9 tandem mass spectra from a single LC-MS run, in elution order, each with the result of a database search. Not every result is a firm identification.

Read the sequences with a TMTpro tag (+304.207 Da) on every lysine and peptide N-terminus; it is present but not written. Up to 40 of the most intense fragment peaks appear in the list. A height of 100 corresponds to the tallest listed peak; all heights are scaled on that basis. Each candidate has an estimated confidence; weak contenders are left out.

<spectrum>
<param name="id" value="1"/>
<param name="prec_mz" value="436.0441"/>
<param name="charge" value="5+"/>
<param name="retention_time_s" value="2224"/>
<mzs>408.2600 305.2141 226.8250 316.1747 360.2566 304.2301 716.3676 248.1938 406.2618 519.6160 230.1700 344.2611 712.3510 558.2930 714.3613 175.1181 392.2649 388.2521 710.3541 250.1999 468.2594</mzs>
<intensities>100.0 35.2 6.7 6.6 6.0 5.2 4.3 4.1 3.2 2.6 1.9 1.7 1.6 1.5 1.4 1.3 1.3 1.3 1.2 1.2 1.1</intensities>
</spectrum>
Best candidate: TVDGPSHKDWRGGR (confidence 0.90)
Error: +2.2 ppm
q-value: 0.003
Observed mass: 2175.184 Da
Interpreted peaks:
ion	m/z
y1	175.1181
y5++	316.1747
y9+++	468.2594
y11+++	519.6160
b1	406.2618
intact tag	305.2141

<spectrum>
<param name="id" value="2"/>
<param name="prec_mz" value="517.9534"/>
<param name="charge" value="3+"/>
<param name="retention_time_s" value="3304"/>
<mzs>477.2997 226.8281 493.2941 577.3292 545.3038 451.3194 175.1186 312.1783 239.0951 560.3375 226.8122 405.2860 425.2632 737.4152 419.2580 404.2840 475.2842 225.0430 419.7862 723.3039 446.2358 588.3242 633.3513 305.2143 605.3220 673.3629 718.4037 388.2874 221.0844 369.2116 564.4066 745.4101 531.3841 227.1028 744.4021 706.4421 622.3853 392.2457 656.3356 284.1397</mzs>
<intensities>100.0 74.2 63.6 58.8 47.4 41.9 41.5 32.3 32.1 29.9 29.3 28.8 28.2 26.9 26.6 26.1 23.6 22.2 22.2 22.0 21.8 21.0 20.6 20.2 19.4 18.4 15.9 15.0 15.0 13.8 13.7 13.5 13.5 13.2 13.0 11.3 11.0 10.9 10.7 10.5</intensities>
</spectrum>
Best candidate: STPFAAQVAAER (confidence 0.99)
Error: +0.4 ppm
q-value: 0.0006
Observed mass: 1550.838 Da
Interpreted peaks:
ion	m/z
y1	175.1186
y4	446.2358
y5	545.3038
y6	673.3629
y7	744.4021
b1	392.2457
b2	493.2941
b4	737.4152
y6-NH3	656.3356
b2-H2O	475.2842
intact tag	305.2143

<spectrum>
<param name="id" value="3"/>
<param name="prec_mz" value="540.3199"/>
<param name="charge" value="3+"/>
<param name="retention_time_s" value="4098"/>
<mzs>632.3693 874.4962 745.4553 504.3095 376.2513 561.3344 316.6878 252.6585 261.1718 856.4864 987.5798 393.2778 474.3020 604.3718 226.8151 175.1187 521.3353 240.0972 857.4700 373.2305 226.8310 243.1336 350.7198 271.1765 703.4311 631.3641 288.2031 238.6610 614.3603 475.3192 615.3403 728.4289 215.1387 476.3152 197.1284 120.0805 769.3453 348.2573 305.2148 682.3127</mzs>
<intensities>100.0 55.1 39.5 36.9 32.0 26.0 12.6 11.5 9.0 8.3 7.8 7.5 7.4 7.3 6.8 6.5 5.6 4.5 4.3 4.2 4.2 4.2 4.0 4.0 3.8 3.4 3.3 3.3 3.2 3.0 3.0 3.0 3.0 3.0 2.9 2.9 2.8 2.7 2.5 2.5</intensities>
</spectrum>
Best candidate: AQQIELASSVIR (confidence 0.99)
Error: +0.3 ppm
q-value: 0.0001
Observed mass: 1617.938 Da
Interpreted peaks:
ion	m/z
y1	175.1187
y2	288.2031
y4	474.3020
y5	561.3344
y6++	316.6878
y7++	373.2305
b1	376.2513
b2	504.3095
b3	632.3693
b4	745.4553
b5	874.4962
b6	987.5798
y2-NH3	271.1765
b3-H2O	614.3603
b3-NH3	615.3403
b4-NH3	728.4289
b5-H2O	856.4864
b5-NH3	857.4700
a1	348.2573
a2	476.3152
a3	604.3718
int. IE-CO	215.1387
int. IE	243.1336
intact tag	305.2148

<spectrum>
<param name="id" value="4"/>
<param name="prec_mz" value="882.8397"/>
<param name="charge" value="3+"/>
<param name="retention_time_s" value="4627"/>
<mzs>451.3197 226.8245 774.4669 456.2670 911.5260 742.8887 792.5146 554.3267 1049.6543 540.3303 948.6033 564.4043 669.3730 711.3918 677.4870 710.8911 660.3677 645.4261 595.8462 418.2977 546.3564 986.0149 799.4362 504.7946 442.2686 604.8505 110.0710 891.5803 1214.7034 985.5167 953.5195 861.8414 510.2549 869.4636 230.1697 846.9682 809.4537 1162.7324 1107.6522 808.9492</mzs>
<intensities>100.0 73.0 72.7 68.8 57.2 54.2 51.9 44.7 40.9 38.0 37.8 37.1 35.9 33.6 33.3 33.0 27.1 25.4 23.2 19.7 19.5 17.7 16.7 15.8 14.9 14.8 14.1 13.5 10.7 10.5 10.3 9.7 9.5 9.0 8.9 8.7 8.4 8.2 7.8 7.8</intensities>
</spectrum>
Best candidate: IQVEHPVTEM(ox)ITGVDLIK (confidence 0.99)
Error: +0.5 ppm
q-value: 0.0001
Observed mass: 2645.497 Da
Interpreted peaks:
ion	m/z
y1	451.3197
y2	564.4043
y3	677.4870
y4	792.5146
y5	891.5803
y6	948.6033
y7	1049.6543
y8	1162.7324
b1	418.2977
b2	546.3564
b3	645.4261
b4	774.4669
b5	911.5260
b5++	456.2670
b6++	504.7946
b7	1107.6522
b7++	554.3267
b8++	604.8505
b9++	669.3730
b10++	742.8887
b11++	799.4362
b15++	985.5167
y10-NH3++	711.3918
b8-H2O++	595.8462
b9-H2O++	660.3677
b13-H2O++	869.4636
imm. H	110.0710
b15++ 13C	986.0149

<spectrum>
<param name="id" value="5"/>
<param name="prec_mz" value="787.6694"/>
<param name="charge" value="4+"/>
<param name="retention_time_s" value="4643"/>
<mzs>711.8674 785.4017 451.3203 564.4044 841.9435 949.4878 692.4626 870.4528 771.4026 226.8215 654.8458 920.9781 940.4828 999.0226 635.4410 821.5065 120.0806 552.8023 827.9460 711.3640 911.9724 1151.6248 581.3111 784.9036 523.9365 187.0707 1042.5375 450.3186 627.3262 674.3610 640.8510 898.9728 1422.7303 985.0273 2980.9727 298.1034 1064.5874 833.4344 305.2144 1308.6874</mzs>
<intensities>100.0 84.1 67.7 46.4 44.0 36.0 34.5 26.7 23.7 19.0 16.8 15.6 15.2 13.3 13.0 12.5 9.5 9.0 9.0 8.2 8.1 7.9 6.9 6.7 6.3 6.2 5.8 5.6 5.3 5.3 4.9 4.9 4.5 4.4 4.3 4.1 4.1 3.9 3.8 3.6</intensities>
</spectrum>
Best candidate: NRELSAEGFNFIGTGVSGGEEGALK (confidence 0.99)
Error: -0.3 ppm
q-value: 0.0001
Observed mass: 3146.648 Da
Interpreted peaks:
ion	m/z
y1	451.3203
y2	564.4044
y3	635.4410
y4	692.4626
y5	821.5065
y8	1064.5874
y9	1151.6248
b7++	552.8023
b8++	581.3111
b9	1308.6874
b9++	654.8458
b10	1422.7303
b10++	711.8674
b11++	785.4017
b12++	841.9435
b13++	870.4528
b14++	920.9781
b15++	949.4878
b16++	999.0226
b17++	1042.5375
y17-H2O++	985.0273
b12-NH3++	833.4344
b14-H2O++	911.9724
b15-H2O++	940.4828
int. EG	187.0707
imm. F	120.0806
intact tag	305.2144

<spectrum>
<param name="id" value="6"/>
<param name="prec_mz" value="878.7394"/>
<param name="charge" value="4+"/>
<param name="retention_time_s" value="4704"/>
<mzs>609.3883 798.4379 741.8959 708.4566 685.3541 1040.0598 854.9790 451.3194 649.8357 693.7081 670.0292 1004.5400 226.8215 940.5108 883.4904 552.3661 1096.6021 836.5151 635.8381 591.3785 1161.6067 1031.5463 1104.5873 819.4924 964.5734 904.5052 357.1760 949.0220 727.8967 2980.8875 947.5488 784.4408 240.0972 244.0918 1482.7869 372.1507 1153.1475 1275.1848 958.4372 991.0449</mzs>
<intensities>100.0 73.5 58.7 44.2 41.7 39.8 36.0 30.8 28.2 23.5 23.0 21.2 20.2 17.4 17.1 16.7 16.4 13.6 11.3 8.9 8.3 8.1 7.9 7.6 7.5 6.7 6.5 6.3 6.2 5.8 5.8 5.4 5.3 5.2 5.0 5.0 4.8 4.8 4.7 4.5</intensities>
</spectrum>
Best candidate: GLGVSGEAEGHALLLGNQALLNEQQVGTK (confidence 0.99)
Error: -0.2 ppm
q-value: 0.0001
Observed mass: 3510.928 Da
Interpreted peaks:
ion	m/z
y1	451.3194
y2	552.3661
y3	609.3883
y4	708.4566
y5	836.5151
y6	964.5734
b7	904.5052
b9	1104.5873
b10	1161.6067
b11++	649.8357
b12++	685.3541
b13	1482.7869
b13++	741.8959
b14++	798.4379
b15++	854.9790
b16++	883.4904
b17++	940.5108
b18++	1004.5400
b19++	1040.0598
b20++	1096.6021
b21++	1153.1475
y3-H2O	591.3785
y5-NH3	819.4924
y6-NH3	947.5488
b19-NH3++	1031.5463
int. NE	244.0918
int. LNE	357.1760
int. NEQ	372.1507

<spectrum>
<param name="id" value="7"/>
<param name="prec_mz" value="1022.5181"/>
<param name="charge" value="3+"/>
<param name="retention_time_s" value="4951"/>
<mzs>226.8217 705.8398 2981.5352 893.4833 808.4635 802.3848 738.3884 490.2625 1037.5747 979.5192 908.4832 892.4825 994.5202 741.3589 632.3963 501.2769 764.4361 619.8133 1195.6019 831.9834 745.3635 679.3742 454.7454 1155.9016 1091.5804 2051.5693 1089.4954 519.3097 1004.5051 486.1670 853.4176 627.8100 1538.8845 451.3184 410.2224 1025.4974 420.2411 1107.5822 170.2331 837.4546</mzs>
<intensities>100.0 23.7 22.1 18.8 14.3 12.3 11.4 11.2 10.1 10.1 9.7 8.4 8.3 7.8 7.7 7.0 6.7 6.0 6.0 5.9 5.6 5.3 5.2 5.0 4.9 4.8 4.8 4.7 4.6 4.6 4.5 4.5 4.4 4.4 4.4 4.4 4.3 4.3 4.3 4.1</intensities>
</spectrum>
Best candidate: NM(ox)ITGAAQMDGAILVVAATDGPM(ox)PQTR (confidence 0.90)
Error: +0.3 ppm
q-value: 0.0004
Observed mass: 3064.532 Da
Interpreted peaks:
ion	m/z
y4	501.2769
y6	745.3635
y7	802.3848
y10	1089.4954
b3	679.3742
b6	908.4832
b7	979.5192
b8	1107.5822
y7-CH4SO	738.3884
y8-CH4SO	853.4176
y10-CH4SO	1025.4974
y12-CH4SO	1195.6019

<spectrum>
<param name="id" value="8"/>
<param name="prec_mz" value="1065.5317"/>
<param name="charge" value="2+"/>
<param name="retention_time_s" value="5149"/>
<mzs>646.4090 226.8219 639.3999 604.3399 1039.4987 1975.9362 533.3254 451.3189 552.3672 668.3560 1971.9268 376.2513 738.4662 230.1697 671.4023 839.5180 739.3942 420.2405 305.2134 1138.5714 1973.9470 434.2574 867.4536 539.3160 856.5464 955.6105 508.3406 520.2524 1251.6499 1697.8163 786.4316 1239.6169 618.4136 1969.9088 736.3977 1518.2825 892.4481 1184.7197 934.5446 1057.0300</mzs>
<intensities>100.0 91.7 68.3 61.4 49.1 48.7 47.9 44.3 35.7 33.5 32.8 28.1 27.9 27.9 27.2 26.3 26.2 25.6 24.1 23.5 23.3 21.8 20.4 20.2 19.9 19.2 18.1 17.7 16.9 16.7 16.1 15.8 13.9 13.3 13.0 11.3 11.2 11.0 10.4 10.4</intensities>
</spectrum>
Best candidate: ESGWQGYWIDAASSLR (confidence 0.60)
Observed mass: 2129.049 Da
Interpreted peaks:
ion	m/z
y6	604.3399
b1	434.2574
b5	892.4481
p-NH3++	1057.0300
intact tag	305.2134
Probable second peptide in the scan: AYEAQGDVLYSIESFKDYGK, charge 3, m/z 1065.91; its peaks: y1 451.3189, y2 508.3406, b2 539.3160, b3 668.3560, y3 671.4023, b4 739.3942, y4 786.4316, b5 867.4536, b7 1039.4987, b8 1138.5714, b9 1251.6499

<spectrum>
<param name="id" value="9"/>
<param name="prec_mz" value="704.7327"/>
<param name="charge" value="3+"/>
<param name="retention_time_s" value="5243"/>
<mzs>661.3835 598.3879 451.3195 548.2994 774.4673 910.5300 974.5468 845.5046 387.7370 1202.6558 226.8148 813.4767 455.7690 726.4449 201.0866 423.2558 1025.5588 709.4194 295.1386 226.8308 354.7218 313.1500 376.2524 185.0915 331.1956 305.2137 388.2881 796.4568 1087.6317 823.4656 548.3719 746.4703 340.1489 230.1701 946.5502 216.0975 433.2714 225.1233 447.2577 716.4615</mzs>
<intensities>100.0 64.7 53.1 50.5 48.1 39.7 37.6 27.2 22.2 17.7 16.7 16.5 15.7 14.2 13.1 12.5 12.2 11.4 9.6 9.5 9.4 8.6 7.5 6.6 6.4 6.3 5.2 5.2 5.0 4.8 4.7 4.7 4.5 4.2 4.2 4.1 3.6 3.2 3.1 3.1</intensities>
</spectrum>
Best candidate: AGDLLAEIDPSQFK (confidence 0.99)
Error: +0.1 ppm
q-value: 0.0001
Observed mass: 2111.176 Da
Interpreted peaks:
ion	m/z
y1	451.3195
y2	598.3879
y3	726.4449
y4	813.4767
y5	910.5300
y5++	455.7690
y6	1025.5588
b1	376.2524
b2	433.2714
b3	548.2994
b4	661.3835
b5	774.4673
b6	845.5046
b7	974.5468
b8	1087.6317
b9	1202.6558
y3-NH3	709.4194
y4-NH3	796.4568
y5-NH3++	447.2577
a5	746.4703
a7	946.5502
int. PS	185.0915
int. AE	201.0866
int. SQ	216.0975
int. PSQ-H2O	295.1386
int. PSQ	313.1500
intact tag	305.2137

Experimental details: The digestion used trypsin. Data were collected on Orbitrap Fusion Lumos.